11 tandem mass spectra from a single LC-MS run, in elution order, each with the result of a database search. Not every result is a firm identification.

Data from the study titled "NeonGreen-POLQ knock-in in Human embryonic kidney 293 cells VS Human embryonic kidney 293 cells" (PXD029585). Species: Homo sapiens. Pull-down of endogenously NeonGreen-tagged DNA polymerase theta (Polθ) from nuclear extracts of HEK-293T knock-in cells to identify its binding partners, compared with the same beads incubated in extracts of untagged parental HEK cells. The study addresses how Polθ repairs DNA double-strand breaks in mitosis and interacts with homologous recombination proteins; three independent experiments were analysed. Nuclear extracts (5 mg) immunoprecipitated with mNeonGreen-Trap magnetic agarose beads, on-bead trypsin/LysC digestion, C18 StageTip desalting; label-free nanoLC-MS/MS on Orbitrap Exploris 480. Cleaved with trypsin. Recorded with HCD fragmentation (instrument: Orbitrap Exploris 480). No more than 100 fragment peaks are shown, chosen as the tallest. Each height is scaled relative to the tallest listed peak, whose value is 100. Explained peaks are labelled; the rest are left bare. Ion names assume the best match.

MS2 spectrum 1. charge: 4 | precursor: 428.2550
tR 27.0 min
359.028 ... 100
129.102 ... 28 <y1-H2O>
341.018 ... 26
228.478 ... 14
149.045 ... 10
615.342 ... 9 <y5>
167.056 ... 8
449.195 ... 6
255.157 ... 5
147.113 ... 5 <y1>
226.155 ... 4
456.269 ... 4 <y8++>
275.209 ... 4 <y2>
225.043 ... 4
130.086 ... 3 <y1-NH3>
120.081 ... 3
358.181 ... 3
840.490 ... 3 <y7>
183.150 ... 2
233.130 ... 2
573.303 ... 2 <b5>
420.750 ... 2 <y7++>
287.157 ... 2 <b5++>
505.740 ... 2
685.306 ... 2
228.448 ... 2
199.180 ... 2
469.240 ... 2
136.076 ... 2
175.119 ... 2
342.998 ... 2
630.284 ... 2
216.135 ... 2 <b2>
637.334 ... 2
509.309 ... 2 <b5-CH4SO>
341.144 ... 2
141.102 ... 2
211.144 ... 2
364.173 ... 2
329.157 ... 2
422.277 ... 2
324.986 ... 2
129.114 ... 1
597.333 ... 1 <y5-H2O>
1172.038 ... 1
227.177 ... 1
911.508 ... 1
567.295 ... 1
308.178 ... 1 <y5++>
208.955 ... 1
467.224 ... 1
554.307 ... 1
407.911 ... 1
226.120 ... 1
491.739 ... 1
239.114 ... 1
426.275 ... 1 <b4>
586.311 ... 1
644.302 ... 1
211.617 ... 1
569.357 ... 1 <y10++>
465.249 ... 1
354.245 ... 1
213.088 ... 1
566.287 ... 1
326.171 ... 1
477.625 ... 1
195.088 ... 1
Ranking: {"SKPLM(+15.99)LIAPKPQDKK": 0.90}
Formula: C77H136N20O21S; Mass error: -0.0 ppm

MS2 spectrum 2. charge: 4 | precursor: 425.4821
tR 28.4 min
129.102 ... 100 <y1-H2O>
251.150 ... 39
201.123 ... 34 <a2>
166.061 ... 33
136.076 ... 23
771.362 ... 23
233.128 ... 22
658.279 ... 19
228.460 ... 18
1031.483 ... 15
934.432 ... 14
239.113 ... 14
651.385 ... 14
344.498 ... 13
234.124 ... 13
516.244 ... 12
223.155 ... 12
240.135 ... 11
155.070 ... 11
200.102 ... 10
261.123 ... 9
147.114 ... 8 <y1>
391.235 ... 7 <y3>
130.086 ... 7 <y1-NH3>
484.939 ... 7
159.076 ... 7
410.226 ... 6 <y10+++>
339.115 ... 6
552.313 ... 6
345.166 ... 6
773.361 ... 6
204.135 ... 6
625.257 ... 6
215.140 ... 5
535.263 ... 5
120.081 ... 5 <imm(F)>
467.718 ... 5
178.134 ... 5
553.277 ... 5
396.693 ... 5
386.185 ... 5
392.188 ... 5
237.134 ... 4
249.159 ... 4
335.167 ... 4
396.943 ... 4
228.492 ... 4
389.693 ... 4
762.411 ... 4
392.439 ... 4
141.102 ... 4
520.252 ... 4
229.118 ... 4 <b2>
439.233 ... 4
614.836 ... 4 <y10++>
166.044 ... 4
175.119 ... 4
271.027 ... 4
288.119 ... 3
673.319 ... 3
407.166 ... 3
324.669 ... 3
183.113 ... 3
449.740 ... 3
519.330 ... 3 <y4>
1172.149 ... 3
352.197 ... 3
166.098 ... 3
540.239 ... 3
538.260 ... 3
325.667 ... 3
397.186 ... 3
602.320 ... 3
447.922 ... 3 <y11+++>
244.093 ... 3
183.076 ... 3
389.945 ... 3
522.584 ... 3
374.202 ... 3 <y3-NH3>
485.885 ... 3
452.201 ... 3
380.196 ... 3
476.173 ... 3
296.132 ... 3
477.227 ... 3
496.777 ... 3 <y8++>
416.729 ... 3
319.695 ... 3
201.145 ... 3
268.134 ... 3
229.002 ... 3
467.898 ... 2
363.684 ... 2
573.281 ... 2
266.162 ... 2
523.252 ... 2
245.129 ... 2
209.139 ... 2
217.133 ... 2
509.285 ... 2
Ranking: {"DLELHVHQAHKPFK": 0.90}
Formula: C78H119N23O20; Mass error: -0.5 ppm

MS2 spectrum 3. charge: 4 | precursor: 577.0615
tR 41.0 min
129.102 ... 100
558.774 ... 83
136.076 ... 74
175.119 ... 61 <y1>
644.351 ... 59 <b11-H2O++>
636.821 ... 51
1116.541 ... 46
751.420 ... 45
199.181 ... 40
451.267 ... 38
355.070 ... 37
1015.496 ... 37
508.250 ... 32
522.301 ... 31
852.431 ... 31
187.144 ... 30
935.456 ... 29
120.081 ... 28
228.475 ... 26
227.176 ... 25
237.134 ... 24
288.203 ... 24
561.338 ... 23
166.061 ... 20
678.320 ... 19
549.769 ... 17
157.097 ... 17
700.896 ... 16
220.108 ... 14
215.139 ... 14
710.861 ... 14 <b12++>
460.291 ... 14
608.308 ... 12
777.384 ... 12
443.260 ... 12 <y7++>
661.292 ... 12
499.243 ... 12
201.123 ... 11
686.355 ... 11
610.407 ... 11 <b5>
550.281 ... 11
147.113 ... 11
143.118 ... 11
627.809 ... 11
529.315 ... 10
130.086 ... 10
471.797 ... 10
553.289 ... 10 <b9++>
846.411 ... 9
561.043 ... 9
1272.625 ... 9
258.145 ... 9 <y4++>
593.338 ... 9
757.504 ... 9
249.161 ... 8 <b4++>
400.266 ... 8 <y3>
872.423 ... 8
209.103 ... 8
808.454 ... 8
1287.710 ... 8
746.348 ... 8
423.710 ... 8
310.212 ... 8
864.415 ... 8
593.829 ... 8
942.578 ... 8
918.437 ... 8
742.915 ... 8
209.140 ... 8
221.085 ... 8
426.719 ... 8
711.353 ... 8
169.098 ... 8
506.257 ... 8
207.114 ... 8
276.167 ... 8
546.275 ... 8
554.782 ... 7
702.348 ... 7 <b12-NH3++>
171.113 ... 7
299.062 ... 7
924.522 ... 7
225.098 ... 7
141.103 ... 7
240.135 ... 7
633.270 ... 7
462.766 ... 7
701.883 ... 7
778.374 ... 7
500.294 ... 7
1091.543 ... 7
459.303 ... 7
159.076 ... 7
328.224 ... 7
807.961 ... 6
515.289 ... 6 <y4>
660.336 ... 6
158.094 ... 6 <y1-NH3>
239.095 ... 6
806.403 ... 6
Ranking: {"LRNLLHDNELSDLKEDKPR": 0.90}
Formula: C98H165N31O33; Mass error: -0.7 ppm

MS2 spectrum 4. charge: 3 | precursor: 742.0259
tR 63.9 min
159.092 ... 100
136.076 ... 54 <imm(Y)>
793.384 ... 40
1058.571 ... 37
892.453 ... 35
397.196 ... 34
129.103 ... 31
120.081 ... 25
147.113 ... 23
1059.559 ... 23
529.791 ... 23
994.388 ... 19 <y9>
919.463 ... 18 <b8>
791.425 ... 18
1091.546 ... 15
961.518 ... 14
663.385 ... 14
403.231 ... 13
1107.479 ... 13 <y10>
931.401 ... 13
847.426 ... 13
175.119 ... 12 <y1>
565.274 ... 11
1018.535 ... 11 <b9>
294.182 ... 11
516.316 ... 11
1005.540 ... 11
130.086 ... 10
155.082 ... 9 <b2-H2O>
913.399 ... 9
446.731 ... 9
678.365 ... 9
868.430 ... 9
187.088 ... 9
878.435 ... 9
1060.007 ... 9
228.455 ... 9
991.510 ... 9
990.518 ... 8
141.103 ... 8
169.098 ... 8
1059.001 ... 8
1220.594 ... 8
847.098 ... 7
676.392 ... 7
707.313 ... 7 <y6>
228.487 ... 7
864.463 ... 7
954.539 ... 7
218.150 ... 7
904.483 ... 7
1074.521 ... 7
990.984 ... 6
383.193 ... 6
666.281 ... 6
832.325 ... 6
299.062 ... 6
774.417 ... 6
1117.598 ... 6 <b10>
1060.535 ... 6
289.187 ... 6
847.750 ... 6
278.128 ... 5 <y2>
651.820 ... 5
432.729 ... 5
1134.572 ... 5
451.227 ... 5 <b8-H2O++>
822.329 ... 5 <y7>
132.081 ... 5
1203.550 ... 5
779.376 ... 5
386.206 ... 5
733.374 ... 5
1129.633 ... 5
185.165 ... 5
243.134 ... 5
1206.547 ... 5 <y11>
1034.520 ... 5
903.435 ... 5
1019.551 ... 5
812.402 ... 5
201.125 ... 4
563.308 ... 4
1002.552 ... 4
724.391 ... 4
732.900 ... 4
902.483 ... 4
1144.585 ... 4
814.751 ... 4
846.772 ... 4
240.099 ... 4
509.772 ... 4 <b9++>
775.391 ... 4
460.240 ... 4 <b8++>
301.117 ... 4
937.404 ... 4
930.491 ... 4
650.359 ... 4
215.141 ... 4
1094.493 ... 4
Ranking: {"TARELYANVVLGDDSLNDCR": 0.90}
Formula: C92H150N28O34S; Mass error: -1.4 ppm

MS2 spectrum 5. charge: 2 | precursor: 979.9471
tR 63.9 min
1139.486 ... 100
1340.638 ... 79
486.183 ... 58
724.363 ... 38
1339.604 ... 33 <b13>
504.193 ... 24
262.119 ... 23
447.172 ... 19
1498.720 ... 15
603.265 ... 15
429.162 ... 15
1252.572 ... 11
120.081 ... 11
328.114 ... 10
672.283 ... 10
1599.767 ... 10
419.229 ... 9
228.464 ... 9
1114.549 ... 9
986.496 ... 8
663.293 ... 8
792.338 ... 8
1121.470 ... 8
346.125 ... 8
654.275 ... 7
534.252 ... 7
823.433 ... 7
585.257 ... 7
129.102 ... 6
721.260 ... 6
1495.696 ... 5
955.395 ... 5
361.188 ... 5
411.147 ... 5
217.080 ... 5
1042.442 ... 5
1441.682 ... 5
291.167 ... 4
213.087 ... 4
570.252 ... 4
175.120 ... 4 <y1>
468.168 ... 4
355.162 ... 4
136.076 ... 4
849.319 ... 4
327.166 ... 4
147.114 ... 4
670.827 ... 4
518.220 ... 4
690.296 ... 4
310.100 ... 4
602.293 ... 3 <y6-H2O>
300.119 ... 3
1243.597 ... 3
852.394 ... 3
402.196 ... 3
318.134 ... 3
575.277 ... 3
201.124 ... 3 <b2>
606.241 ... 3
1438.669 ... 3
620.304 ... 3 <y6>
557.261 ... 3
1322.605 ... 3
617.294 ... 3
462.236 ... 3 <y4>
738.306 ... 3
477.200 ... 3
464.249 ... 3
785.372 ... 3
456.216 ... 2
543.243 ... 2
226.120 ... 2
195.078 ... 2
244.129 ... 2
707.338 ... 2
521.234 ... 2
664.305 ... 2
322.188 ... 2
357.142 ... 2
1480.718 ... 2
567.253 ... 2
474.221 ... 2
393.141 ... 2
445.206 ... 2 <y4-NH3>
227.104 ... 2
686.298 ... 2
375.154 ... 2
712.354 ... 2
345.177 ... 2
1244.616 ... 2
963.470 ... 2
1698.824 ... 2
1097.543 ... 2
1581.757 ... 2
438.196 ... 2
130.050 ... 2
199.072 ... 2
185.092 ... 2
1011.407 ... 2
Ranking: {"SLATGPEQSDICHTGSEAR": 0.60}
Likely interfering peptide: FNVTGTPEQYVPYSTTR (2+), giving 262.12 = b2, 361.19 = b3, 464.25 = y4, 724.36 = y6, 823.43 = y7, 986.50 = y8, 1243.60 = y10, 1498.72 = y13, 1599.77 = y14

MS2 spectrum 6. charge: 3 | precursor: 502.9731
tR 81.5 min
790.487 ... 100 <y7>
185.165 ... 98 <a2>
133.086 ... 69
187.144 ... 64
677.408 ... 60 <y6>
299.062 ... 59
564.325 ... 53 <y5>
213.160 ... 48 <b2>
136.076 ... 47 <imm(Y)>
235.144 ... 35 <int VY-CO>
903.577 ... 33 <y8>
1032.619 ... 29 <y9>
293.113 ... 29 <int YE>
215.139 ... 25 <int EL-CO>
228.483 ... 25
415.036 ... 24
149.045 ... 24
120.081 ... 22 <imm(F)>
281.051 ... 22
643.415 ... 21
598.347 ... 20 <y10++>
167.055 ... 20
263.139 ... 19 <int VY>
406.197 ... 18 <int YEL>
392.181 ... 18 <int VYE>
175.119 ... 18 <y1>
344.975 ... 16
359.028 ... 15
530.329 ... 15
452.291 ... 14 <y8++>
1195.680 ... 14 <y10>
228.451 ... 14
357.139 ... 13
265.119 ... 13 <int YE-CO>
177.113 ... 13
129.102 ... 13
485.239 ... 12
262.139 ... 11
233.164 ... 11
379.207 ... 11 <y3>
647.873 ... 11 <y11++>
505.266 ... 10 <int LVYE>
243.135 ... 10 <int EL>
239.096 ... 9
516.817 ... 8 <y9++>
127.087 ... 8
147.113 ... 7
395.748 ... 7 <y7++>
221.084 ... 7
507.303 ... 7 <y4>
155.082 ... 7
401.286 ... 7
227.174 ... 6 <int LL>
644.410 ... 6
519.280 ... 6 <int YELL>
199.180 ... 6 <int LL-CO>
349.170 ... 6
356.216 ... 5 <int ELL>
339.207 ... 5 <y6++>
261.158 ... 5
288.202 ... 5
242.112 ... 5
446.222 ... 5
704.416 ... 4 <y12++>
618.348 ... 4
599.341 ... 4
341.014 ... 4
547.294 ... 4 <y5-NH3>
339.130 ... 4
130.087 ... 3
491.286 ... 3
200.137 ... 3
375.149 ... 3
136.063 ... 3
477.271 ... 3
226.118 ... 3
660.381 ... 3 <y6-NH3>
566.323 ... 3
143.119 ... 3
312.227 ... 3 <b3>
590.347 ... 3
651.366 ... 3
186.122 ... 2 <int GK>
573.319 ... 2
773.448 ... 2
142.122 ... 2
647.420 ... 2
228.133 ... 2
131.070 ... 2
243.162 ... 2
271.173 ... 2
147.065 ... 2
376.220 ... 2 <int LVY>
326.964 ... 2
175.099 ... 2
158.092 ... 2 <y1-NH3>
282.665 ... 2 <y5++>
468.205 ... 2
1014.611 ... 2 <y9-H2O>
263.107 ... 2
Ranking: {"VLVYELLLGKGFR": 0.99}
Formula: C73H119N17O17; Mass error: +0.3 ppm

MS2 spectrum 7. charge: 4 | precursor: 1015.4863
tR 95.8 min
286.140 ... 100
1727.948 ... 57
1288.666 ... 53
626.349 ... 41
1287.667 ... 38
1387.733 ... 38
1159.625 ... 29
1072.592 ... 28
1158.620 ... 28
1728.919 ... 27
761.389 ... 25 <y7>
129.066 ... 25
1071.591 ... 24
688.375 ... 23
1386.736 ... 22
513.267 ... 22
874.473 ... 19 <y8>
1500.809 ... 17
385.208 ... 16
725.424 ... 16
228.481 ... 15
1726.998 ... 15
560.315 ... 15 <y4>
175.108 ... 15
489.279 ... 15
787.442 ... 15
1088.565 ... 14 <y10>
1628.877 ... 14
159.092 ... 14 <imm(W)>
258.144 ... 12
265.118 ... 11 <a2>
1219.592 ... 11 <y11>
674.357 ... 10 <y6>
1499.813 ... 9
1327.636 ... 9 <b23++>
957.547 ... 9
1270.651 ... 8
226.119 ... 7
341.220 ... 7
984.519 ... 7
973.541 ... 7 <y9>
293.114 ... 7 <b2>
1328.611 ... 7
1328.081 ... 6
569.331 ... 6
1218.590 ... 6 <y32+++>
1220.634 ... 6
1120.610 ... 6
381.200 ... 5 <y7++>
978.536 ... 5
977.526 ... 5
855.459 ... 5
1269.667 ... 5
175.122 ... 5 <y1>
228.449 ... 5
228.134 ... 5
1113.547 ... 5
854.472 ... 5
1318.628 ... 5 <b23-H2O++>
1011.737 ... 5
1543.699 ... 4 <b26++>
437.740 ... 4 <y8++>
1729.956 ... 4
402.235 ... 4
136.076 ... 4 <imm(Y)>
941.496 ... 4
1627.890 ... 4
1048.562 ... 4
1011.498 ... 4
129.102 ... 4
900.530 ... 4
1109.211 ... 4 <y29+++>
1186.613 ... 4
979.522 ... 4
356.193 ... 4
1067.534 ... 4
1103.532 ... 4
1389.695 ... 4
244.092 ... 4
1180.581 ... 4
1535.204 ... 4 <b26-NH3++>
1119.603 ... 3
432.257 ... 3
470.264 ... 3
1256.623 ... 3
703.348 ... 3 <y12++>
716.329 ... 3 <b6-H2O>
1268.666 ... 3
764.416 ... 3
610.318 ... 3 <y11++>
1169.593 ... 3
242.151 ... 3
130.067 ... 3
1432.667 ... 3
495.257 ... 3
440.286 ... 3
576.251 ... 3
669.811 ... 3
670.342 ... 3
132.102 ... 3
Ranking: {"EYLDNVQLGHILEREGGWDSVQDWMDVLSGGEKQR": 0.90}
Formula: C176H268N50O59S; Mass error: -1.7 ppm

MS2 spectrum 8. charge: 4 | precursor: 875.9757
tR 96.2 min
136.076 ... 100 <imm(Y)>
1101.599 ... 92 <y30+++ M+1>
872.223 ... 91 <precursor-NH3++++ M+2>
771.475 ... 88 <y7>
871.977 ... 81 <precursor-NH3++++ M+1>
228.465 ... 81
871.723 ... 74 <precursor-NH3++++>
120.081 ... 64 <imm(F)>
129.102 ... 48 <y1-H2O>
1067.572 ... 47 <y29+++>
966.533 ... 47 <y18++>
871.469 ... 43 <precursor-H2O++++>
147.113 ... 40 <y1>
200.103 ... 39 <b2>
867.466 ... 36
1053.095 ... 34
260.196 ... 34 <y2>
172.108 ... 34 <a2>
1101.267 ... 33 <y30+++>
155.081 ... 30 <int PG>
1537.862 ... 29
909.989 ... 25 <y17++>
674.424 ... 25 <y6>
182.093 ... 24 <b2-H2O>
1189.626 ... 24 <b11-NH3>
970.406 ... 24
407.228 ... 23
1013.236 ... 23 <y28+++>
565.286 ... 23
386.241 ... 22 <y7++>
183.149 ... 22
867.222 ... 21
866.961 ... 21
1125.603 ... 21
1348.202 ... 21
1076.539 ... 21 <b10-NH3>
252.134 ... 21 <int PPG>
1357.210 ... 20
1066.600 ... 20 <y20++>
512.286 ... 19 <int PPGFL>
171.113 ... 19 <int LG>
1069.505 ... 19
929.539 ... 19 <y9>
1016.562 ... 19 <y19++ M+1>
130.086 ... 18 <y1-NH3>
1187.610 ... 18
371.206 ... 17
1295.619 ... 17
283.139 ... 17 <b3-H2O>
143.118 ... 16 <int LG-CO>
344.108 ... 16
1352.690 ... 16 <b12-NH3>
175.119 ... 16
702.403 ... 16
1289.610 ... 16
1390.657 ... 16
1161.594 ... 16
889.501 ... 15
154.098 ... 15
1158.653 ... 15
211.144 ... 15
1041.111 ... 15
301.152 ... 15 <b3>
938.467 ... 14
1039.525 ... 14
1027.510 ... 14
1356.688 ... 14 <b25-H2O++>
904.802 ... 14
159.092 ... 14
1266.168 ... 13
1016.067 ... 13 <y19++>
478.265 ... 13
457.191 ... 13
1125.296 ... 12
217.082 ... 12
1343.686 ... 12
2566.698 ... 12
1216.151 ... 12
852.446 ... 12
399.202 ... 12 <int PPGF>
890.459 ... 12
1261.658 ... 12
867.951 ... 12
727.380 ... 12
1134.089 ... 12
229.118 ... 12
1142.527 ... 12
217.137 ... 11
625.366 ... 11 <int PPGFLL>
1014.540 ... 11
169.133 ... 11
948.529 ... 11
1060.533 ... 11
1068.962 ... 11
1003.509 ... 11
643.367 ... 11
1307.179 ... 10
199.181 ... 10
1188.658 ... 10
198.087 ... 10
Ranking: {"QATYTTTRLGIYTVLFERLTGADGTPPGFLLK": 0.90}
Formula: C161H254N40O47; Mass error: +0.6 ppm

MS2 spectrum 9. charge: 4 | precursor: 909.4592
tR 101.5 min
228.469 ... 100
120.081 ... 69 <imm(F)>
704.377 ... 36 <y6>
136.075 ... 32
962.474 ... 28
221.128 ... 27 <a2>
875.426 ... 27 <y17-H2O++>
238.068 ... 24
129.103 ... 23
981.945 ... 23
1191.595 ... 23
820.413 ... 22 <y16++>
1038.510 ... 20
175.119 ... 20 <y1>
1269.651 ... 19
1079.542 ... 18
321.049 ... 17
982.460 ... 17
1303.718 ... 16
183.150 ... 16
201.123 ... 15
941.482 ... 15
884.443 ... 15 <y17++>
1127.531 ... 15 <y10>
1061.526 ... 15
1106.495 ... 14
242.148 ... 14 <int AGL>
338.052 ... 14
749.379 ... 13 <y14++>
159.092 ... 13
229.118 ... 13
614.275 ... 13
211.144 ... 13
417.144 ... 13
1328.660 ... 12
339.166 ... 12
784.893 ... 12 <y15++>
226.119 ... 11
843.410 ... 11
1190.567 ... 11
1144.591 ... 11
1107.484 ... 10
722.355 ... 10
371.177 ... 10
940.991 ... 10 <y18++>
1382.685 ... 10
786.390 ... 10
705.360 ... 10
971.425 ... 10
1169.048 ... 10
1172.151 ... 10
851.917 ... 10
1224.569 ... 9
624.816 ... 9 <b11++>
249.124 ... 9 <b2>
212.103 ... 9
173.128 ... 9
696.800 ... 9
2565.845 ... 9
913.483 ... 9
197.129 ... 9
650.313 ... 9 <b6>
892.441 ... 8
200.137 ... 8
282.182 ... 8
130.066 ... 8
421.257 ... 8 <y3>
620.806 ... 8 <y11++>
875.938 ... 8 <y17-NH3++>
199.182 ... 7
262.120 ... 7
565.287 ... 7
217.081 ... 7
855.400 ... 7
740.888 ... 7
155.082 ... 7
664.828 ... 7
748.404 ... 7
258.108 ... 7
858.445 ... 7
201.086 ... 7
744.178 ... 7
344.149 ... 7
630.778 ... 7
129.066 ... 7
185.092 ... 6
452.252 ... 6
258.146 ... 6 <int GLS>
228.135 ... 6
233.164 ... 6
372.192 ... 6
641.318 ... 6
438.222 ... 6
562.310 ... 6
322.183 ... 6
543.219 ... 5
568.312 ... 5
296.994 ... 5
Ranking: {"TFSNSLDLNKQMVEFLQAAGLSLGHNDPADFVR": 0.90}
Formula: C160H248N44O51S; Mass error: +5.3 ppm

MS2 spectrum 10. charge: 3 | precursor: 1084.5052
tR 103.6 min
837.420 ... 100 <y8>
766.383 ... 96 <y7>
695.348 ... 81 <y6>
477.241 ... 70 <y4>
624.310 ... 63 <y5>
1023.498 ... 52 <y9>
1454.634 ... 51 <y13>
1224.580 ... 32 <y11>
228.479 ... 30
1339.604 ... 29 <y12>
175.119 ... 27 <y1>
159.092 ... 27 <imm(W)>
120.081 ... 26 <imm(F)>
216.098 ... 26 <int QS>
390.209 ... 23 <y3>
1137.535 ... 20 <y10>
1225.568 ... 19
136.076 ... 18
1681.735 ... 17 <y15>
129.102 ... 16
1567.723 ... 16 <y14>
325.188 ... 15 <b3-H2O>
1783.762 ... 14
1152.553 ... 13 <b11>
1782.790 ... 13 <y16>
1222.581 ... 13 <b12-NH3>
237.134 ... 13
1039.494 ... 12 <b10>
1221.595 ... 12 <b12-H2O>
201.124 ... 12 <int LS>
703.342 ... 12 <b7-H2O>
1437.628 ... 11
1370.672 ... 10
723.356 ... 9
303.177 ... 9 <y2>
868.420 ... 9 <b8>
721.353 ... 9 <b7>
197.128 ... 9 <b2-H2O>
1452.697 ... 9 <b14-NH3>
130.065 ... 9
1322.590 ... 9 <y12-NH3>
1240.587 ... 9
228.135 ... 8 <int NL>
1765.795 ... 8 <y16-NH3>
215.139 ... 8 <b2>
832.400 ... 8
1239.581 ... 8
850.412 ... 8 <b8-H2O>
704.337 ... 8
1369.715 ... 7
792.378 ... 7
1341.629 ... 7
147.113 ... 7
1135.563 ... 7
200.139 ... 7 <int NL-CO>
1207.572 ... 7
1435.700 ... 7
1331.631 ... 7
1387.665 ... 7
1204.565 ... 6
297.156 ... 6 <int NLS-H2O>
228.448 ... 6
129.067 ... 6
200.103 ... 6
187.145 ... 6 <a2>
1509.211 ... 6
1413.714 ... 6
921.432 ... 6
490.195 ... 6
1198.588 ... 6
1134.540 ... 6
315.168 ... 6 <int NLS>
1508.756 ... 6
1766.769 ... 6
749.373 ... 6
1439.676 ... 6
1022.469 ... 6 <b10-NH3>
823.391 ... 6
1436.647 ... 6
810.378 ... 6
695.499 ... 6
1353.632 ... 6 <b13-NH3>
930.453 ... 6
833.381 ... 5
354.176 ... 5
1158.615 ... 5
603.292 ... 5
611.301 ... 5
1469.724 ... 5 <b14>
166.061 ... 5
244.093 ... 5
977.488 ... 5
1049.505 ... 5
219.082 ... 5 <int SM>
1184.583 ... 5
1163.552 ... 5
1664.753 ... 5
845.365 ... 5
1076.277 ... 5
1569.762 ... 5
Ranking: {"LTQSSGFFGNLSMVTNLDDSNWAAAFSSQR": 0.99}
Formula: C141H211N39O48S; Mass error: -1.6 ppm

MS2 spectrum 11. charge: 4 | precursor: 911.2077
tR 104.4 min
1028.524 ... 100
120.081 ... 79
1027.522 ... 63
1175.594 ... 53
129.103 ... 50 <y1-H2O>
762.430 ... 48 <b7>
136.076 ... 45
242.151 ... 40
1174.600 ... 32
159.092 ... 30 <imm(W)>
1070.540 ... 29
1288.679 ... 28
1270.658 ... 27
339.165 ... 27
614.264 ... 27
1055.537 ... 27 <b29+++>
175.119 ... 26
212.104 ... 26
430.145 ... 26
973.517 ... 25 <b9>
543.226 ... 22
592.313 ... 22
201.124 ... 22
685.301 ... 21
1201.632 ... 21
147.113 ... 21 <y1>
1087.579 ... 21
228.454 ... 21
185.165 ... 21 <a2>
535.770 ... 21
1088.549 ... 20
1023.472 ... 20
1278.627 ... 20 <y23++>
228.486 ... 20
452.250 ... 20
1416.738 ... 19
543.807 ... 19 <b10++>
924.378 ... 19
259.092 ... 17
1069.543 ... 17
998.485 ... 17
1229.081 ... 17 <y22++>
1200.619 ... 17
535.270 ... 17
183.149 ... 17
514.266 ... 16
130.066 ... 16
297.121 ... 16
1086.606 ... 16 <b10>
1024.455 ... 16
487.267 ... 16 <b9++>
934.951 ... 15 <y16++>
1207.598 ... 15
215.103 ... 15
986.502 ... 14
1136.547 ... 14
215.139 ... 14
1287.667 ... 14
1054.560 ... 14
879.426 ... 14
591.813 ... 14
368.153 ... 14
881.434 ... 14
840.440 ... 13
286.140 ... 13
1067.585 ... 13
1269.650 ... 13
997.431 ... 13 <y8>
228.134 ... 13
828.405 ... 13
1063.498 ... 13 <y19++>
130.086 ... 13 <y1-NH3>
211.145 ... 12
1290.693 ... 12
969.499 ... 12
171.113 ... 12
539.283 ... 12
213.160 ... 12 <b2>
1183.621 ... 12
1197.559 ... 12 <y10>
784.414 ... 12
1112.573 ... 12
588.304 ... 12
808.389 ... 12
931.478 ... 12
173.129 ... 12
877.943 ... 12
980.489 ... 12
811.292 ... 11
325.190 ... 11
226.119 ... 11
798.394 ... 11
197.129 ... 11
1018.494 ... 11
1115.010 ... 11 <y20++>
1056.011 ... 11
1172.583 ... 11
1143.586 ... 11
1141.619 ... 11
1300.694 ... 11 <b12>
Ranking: {"IVNGHLQPNLVDLCASVAELDDKSISDMWTMVK": 0.90}
Formula: C158H257N41O51S3; Mass error: +2.1 ppm